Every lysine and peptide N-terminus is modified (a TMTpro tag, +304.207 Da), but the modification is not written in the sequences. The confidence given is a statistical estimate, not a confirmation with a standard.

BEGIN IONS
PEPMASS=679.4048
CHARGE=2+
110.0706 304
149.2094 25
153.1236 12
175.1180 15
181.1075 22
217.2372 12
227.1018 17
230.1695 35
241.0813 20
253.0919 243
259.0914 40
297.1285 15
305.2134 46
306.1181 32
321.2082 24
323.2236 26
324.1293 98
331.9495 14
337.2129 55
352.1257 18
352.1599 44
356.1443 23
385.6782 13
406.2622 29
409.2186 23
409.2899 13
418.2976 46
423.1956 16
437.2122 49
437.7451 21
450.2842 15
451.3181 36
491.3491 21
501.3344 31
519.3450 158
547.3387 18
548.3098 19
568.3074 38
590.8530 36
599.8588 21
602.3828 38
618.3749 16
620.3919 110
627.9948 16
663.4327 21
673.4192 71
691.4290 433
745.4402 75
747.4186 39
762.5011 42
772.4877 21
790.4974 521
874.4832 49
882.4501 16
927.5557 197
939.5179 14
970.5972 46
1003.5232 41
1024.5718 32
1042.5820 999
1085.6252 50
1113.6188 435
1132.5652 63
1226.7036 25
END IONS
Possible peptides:
1) TLTAVHDAIL, 0.99
Calculated mass: 1356.7938 Da
Precursor mass error: +1.0 ppm
Bond coverage: 9 of 9
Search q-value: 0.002
Taxon: Mus musculus
Measured neutral mass: 1356.795 Da
Peptide ends: one end was not made by the enzyme
Explained peaks:
imm H: 110.0706
HD internal: 253.0919
tag ion: 305.2134
HDA internal: 324.1293
VHD internal: 352.1599
b1+: 406.2622
TAVH internal: 409.2186
AVHD internal: 423.1956
HDAI internal: 437.2122
a2+: 491.3491
b2-H2O+: 501.3344
b2+: 519.3450
b8-H2O++: 548.3098
y5+: 568.3074
b3-H2O+: 602.3828
b3+: 620.3919
a4+: 663.4327
b4-H2O+: 673.4192
b4+: 691.4290
a5+: 762.5011
b5-H2O+: 772.4877
b5+: 790.4974
b6+: 927.5557
b7-H2O+: 1024.5718
b7+: 1042.5820
a8+: 1085.6252
b8+: 1113.6188
b9+: 1226.7036

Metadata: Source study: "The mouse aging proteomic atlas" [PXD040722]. Derived from Mus musculus. Sample details: strain: C57BL/6J; genotype: wild type; mixed in run: ages 6, 15, 24 and 30 months. Protease: trypsin. Which instrument? Orbitrap Fusion Lumos.